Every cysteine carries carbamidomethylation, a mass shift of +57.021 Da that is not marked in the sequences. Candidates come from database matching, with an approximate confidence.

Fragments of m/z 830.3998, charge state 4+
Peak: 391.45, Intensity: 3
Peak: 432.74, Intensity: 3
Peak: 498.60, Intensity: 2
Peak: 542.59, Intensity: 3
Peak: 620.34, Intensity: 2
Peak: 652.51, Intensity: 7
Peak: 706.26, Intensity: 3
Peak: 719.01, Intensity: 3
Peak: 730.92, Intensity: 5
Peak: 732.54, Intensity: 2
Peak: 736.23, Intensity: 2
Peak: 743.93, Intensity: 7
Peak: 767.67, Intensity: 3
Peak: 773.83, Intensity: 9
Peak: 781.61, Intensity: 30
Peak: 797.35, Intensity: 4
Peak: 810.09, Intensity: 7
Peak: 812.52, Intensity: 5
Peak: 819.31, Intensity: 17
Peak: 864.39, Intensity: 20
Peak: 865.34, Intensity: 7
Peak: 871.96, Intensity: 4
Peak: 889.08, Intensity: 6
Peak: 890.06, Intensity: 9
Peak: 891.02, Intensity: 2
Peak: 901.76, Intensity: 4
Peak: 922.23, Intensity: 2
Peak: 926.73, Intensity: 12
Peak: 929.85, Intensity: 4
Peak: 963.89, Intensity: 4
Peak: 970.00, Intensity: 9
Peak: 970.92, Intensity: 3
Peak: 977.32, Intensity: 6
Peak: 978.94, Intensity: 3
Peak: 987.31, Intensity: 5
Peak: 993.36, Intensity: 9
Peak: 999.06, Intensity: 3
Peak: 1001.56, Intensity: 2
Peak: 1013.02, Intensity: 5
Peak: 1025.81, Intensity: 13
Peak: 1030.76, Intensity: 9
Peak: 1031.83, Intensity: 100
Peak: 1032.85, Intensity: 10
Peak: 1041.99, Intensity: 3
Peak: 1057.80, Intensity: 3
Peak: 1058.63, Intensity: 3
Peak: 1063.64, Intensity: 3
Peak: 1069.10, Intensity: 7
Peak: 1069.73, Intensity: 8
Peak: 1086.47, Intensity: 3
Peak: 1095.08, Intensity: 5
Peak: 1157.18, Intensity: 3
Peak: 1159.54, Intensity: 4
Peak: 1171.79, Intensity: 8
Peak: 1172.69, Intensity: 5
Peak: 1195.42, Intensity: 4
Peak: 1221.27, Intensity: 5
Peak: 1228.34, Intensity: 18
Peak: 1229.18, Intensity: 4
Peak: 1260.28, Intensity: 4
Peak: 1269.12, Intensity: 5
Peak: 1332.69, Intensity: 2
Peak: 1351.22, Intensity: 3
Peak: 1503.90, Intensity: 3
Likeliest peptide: IIDAEIKFAEESDDHDRVEEIPDNFPFK
Conf.: 99%
Modifications: none
Mass error: -0.8 ppm
Share of listed intensity explained: 55%
Labelled peaks:
y7	864.39
y14++	871.96
y17++	1030.76
y18++	1095.08
y19++	1159.54
y22++	1332.69
y23+++	926.73
y26+++	1031.83
b9	1001.56
b20+++	781.61
b21++	1228.34
b21+++	819.31
b23+++	890.06
y25+++ or b17++	993.36
y26-H2O+++ or y26-NH3+++	1025.81
y7 M+1	865.34

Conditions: The sample was obtained from Oryza sativa. Sample details: material: undifferentiated cultured cells; extract: tryptic digest. The peptides result from digestion with trypsin. The experiment used LTQ Orbitrap as its mass spectrometer. Expect fragment mass errors of up to 0.5 m/z.